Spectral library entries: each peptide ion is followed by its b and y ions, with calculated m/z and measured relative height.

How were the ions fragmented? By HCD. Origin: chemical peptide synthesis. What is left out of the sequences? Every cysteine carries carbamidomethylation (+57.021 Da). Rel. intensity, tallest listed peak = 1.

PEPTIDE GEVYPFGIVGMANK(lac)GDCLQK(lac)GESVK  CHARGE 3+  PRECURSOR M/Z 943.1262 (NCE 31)
147.11 (0.64) [y1]
187.07 (0.58) [b2]
246.18 (0.26) [y2]
286.14 (0.98) [b3]
333.21 (1.00) [y3]
449.20 (0.11) [b4]
462.26 (0.06) [y4]
519.28 (0.34) [y5]
719.39 (0.89) [y6]
847.45 (0.28) [y7]
863.43 (0.06) [b8]
960.54 (0.25) [y8]
1321.15 (0.33) [y23^2]
1865.87 (0.28) [y16]

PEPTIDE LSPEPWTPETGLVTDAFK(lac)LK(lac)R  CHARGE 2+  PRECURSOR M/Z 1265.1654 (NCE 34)
175.12 (0.13) [y1]
201.12 (0.03) [b2]
298.18 (0.05) [b3]
375.24 (0.05) [y2]
427.22 (0.06) [b4]
488.32 (0.04) [y3]
688.44 (0.07) [y4]
710.35 (0.03) [b6]
811.40 (0.04) [b7]
835.50 (0.07) [y5]
859.97 (0.08) [y14^2]
906.54 (0.32) [y6]
910.49 (0.04) [y15^2]
1021.57 (0.08) [y7]
1052.06 (0.09) [y17^2]
1122.62 (0.21) [y8]
1221.68 (0.17) [y9]
1334.77 (0.08) [y10]
1391.79 (0.20) [y11]
1492.84 (0.19) [y12]
1621.88 (0.04) [y13]
1718.93 (1.00) [y14]
1819.98 (0.13) [y15]

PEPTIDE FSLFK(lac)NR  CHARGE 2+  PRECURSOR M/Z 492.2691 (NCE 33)
175.12 (0.19) [y1]
235.11 (0.20) [b2]
289.16 (0.12) [y2]
318.68 (0.06) [y4^2]
348.19 (0.05) [b3]
375.22 (0.04) [y5^2]
489.28 (0.47) [y3]
636.35 (1.00) [y4]
749.43 (0.71) [y5]
836.46 (0.71) [y6]

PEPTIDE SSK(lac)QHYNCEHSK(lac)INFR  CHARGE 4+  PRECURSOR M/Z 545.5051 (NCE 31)
175.07 (0.87) [b2]
175.12 (0.60) [y1]
188.10 (0.01) [b3^2]
322.19 (0.16) [y2]
375.19 (0.15) [b3]
418.73 (0.33) [y6^2]
436.23 (0.56) [y3]
459.21 (0.07) [b7^2]
487.26 (0.45) [y7^2]
503.25 (0.13) [b4]
549.31 (0.61) [y4]
551.79 (0.05) [y8^2]
603.75 (0.03) [b9^2]
619.94 (0.01) [b14^3]
631.80 (0.08) [y9^2]
640.30 (0.10) [b5]
688.82 (0.04) [y10^2]
697.99 (0.04) [y15^3]
749.43 (0.33) [y5]
803.37 (0.02) [b6]
836.46 (1.00) [y6]
838.88 (0.04) [y12^2]
872.39 (0.02) [b13^2]
902.91 (0.01) [y13^2]
917.41 (0.03) [b7]
973.52 (0.20) [y7]
1102.56 (0.05) [y8]

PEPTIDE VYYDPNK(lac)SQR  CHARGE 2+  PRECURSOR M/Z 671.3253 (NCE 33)
175.12 (0.07) [y1]
263.14 (0.19) [b2]
303.18 (0.01) [y2]
390.21 (0.05) [y3]
401.21 (0.20) [y6^2]
426.20 (0.01) [b3]
458.73 (0.02) [y7^2]
540.26 (0.01) [y8^2]
541.23 (0.01) [b4]
590.33 (0.04) [y4]
704.37 (0.05) [y5]
801.42 (1.00) [y6]
916.45 (0.23) [y7]
1079.51 (0.34) [y8]
1242.57 (0.05) [y9]